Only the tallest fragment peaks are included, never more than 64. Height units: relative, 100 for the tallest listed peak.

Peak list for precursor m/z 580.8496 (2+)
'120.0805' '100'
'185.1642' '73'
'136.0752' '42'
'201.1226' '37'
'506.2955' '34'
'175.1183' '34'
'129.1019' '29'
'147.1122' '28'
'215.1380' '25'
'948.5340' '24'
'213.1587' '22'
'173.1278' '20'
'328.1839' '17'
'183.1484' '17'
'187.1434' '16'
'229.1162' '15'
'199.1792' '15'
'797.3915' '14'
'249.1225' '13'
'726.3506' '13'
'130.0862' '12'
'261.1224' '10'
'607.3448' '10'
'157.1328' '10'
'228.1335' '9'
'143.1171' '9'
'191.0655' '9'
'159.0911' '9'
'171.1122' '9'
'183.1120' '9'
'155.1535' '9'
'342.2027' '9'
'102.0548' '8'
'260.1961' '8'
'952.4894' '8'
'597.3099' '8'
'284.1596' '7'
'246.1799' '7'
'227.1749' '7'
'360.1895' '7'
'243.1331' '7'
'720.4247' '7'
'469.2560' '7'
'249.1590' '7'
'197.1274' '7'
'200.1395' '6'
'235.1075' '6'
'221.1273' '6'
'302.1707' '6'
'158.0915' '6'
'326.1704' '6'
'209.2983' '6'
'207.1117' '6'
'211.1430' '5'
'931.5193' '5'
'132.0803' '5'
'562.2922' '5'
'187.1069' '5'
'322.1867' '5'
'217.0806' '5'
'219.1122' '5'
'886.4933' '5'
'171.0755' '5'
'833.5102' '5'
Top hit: VLDLLTPYVK
Match confidence: confident, 99%
Modified residues: none
Chemical formula: C56H93N11O15
Calculated monoisotopic mass: 1159.6853 Da
Precursor error: -0.5 ppm
Intensity explained: 36%
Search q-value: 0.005
Order taken from the database: V1-L2, P7-Y8
Peaks accounted for: 129.1019 -> y1-H2O | 130.0862 -> y1-NH3 | 136.0752 -> imm. Y | 147.1122 -> y1 | 185.1642 -> a2 | 213.1587 -> b2 | 246.1799 -> y2 | 328.1839 -> b3 | 342.2027 -> internal LDL | 360.1895 -> internal PYV | 506.2955 -> y4 | 607.3448 -> y5 | 720.4247 -> y6 | 833.5102 -> y7 | 948.5340 -> y8

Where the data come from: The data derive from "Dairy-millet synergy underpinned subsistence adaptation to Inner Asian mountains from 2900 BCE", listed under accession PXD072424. Experimental condition: organism: Homo sapiens; material: dental calculus; extract: EDTA demineralization, FASP tryptic digest. The protease here was trypsin. Mass spectrometer used: Q Exactive HF.